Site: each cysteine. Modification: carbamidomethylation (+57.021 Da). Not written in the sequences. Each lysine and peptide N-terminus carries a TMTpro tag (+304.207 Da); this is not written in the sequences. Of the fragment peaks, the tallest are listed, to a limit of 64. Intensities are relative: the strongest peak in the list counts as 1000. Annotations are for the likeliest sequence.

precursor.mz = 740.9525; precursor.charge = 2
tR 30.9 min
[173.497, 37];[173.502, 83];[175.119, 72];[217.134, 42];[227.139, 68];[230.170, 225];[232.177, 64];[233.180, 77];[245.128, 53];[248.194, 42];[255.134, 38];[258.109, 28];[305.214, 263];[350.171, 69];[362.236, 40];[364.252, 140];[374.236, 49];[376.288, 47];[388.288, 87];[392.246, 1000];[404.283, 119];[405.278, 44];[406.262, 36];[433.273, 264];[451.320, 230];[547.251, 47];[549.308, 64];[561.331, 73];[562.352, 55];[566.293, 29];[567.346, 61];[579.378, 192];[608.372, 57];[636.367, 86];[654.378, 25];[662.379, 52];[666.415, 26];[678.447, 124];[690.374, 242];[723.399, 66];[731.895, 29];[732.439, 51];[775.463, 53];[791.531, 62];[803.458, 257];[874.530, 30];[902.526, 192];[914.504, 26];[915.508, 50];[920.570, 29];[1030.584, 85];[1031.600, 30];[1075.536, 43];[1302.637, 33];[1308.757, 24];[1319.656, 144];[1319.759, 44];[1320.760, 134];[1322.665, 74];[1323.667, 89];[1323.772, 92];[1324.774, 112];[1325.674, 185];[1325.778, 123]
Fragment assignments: y1 (451.320) | y2 (579.378) | y3 (678.447) | y4 (791.531) | y5 (920.570) | b1 (433.273) | b2 (561.331) | b3 (690.374) | b4 (803.458) | b5 (902.526) | b6 (1030.584) | y2-NH3 (562.352) | y6-NH3 (1031.600) | a1 (405.278) | a3 (662.379) | a4 (775.463) | a5 (874.530) | parent-NH3 2+ (732.439) | whole tag (305.214)
Call: QQELVQK
Assignment confidence: 99%
Other possibilities: none
Monoisotopic mass: 1479.8906 Da; Mass error: -0.1 ppm; Backbone bonds with an ion: 6 of 6; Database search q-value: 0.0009; Protein: SET binding factor 1 (Sbf1, M0RAP5); Protein's organism: Rattus norvegicus; Precursor neutral mass: 1479.890 Da; Order taken from the database: none

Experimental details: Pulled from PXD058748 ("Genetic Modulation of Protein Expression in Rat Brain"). Taxonomy: Rattus norvegicus. Conditions of this sample: material: whole brain. Proteins were subjected to digestion with trypsin. Acquisition details: instrument Orbitrap Fusion, fragmentation HCD.